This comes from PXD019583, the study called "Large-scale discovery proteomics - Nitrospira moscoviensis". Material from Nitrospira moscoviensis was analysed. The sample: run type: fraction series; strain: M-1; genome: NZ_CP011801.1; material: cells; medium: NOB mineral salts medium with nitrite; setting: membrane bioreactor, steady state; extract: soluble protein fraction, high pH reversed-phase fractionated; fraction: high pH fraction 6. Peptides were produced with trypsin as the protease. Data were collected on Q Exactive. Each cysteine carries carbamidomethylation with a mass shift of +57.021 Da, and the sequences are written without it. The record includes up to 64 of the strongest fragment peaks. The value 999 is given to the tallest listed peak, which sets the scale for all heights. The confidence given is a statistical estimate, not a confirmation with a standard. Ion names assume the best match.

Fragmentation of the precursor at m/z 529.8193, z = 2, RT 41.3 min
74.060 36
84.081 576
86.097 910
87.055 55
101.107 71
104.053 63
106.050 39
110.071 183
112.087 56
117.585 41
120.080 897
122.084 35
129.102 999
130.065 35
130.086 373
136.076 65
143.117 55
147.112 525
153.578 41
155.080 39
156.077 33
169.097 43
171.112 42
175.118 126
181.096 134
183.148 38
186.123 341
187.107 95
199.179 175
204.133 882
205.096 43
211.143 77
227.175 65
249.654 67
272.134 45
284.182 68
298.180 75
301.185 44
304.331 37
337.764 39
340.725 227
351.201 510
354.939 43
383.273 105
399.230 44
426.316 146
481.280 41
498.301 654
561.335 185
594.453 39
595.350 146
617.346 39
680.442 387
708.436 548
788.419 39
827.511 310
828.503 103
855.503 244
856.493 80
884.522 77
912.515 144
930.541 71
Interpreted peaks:
mz,ion
84.081,imm. K-NH3
86.097,imm. L/I
101.107,imm. K
112.087,imm. R-NH3
120.080,imm. F
129.102,y(1)-H2O
130.086,y(1)-NH3
147.112,y(1)
183.148,PL-CO internal
186.123,y(2)-H2O
187.107,y(2)-NH3
199.179,a(2)
204.133,y(2)
205.096,FG internal
211.143,PL internal
227.175,b(2)
249.654,b(4)²⁺
272.134,RD internal
298.180,b(5)²⁺
351.201,y(3)
383.273,b(3)
498.301,b(4)
561.335,y(5)
595.350,b(5)
680.442,a(6)
708.436,b(6)
827.511,a(7)
855.503,b(7)
Top hit: IIRDPLFGK, 99%
Modified residues: none; Error: -4.1 ppm; Share of listed intensity explained: 80%; Backbone bonds with an ion: 7 of 8; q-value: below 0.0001; Organism: Nitrospira moscoviensis; Order not fixed by the main ion series: none